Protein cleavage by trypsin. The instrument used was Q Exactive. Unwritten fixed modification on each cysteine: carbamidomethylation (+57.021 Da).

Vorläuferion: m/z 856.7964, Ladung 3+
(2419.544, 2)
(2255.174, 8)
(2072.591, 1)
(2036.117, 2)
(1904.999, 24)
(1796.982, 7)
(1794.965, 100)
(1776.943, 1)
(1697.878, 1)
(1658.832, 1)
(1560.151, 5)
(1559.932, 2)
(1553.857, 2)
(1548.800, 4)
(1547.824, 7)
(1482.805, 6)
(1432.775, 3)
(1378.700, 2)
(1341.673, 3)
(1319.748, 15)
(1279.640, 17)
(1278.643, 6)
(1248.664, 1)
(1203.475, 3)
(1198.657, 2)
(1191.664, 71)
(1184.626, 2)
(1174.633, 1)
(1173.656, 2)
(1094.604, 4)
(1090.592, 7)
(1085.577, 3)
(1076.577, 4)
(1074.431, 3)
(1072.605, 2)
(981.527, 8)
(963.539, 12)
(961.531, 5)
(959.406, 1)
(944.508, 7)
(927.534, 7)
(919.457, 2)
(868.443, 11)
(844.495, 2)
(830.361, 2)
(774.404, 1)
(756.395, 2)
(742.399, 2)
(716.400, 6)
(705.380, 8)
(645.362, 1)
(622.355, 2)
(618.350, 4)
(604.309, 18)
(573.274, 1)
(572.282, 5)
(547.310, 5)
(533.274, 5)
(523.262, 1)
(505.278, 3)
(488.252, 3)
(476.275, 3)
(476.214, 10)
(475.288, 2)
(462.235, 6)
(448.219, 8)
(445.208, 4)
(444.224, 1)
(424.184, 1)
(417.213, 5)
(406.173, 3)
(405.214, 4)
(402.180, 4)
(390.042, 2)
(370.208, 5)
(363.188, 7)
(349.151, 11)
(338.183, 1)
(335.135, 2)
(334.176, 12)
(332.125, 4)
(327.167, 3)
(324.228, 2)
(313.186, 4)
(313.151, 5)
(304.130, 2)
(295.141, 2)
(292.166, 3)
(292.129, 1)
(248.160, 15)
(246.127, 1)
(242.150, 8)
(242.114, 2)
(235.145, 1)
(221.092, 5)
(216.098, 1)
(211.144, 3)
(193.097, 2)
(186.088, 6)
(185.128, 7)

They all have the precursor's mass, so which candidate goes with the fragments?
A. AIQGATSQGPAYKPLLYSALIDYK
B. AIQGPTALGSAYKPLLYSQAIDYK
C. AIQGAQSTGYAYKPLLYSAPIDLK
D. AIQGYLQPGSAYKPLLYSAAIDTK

Candidate D. Matches among the b and y ions: 7 for A, 4 for B, 3 for C and 20 for D.

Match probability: 99%
Marked peaks: {"185.128": "b2", "186.088": "internal QG", "193.097": "internal GY-CO", "211.144": "internal PL", "216.098": "internal GSA", "221.092": "internal GY", "242.114": "internal PGS", "242.150": "internal IQ", "248.160": "y2", "292.166": "internal YK", "313.151": "internal PGSA", "313.186": "b3", "324.228": "internal PLL", "334.176": "internal GYL", "349.151": "internal QGY", "363.188": "y3", "370.208": "b4", "405.214": "internal YLQ", "462.235": "internal IQGY", "476.214": "internal PGSAY", "476.275": "y4", "505.278": "a5", "533.274": "b5", "547.310": "y5", "604.309": "internal PGSAYK", "618.350": "y6", "645.362": "internal PLLYSA", "705.380": "y7", "756.395": "b7-H2O", "774.404": "b7", "868.443": "y8", "981.527": "y9", "1094.604": "y10", "1173.656": "y11-H2O", "1174.633": "y11-NH3", "1191.664": "y11", "1319.748": "y12", "1482.805": "y13", "1553.857": "y14", "1776.943": "y17-H2O", "1794.965": "y17", "1904.999": "y18-H2O", "2036.117": "y19"}
Another precursor seems to contribute: AFYTIDGGQEGEVEDECFNAYR, charge 3, m/z 857.37; its peaks: y2 338.183, y4 523.262, y6 830.361, y7 959.406, y8 1074.431, y9 1203.475